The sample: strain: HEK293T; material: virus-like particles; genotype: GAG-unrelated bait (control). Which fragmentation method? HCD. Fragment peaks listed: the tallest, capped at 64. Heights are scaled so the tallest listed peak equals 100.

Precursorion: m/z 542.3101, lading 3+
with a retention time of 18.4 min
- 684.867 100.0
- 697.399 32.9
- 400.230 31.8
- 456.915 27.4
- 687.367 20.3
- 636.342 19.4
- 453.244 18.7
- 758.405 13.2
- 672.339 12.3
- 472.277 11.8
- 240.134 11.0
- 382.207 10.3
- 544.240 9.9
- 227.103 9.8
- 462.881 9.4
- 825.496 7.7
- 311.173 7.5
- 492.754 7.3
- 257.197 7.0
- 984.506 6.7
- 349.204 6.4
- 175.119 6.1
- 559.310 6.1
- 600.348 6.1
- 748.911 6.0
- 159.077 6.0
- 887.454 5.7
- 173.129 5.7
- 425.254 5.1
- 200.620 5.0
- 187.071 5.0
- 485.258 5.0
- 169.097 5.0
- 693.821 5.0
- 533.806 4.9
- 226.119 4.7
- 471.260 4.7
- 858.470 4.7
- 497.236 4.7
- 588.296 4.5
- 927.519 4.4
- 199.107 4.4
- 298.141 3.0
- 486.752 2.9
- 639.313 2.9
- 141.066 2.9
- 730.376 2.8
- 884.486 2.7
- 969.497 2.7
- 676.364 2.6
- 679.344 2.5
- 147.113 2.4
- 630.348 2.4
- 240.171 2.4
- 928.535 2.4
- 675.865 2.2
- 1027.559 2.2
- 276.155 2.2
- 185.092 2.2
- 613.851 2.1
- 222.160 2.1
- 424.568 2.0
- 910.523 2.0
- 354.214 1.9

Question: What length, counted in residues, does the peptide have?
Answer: A total of 15 residues.

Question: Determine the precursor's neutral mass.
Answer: A neutral mass of 1623.908 Da follows from (m/z − 1.00728) × 3.

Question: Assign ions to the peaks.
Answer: 684.867: y13(2+) | 697.399: y7 | 400.230: y4 | 456.915: y13(3+) | 636.342: y12(2+) | 672.339: internal PPFSDK | 544.240: internal PPFSD | 825.496: y8 | 257.197: b2 | 349.204: y7(2+) | 175.119: y1 | 600.348: y6 | 748.911: y14(2+) | 200.620: y4(2+) | 169.097: internal PA | 226.119: internal PAG | 676.364: y13-H2O(2+) 13C | 240.171: b2-NH3 | 928.535: b8 | 675.865: y13-H2O(2+) | 1027.559: y10 | 185.092: internal PS | 910.523: b8-H2O

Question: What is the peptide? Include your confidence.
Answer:
1) KKPPFSDKPSIPAGR [very high]